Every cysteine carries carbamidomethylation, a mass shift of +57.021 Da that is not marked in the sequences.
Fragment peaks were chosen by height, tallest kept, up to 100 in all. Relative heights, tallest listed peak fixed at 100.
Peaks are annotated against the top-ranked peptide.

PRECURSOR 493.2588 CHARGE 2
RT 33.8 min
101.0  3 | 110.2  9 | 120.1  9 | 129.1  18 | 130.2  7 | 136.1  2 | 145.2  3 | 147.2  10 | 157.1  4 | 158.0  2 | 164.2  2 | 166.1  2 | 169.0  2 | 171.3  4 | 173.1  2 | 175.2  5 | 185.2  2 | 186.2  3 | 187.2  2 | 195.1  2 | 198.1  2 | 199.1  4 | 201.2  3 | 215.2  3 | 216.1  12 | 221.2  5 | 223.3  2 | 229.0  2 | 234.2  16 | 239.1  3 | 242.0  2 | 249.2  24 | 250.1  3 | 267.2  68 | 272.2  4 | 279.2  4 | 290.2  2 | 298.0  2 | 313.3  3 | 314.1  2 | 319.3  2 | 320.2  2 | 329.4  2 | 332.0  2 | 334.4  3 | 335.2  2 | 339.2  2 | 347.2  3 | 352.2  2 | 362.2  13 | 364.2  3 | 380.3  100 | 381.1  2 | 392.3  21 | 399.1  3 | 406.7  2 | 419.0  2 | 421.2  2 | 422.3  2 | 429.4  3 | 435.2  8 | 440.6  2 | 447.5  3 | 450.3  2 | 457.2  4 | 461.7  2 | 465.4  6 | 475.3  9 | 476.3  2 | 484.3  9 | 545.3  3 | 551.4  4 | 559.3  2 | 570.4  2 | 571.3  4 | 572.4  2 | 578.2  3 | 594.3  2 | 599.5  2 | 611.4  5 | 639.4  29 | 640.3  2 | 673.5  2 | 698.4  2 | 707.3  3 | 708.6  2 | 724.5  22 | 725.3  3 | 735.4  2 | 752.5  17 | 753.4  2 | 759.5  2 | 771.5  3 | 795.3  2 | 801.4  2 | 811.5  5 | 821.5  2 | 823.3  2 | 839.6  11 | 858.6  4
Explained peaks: y5-H2O++ = 267.2; b5 = 639.4; a6 = 724.5; y1-H2O or a1 = 129.1; b6 = 752.5; y2 = 234.2; y2-H2O = 216.1; b7 = 839.6; y1 = 147.2; b4-NH3 = 475.3; precursor-H2O++ = 484.3; imm. F = 120.1; b3 = 435.2; a5 = 611.4; y5 = 551.4; b6 13C = 753.4; b5 13C = 640.3; b6-NH3 = 735.4
Candidate sequences:
1. RYDGFISK: high, 95%
PTMs: none
Elemental formula: C45H68N12O13
Intensity explained: 41%
Bond coverage: 4 of 7
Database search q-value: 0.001
Source protein: Protein translocase subunit SecY (secY, Q9RSK8)
Location: 423-430
Residues the ladder does not order: R1-D3, G4-F5

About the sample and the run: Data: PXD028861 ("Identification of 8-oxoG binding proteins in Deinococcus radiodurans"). Species sampled: Deinococcus radiodurans R1 = ATCC 13939 = DSM 20539. Recorded for this sample: strain: R1 (ATCC 13939); material: whole-cell lysate; genotype: wild type; treatment: 8-oxoG-modified RNA bait; medium: TGY; time: harvested at OD600 0.8; extract: RNA affinity pull-down eluate. The digest was prepared with trypsin. Fragmentation technique: HCD. Fragment m/z values are accurate only to about 0.5.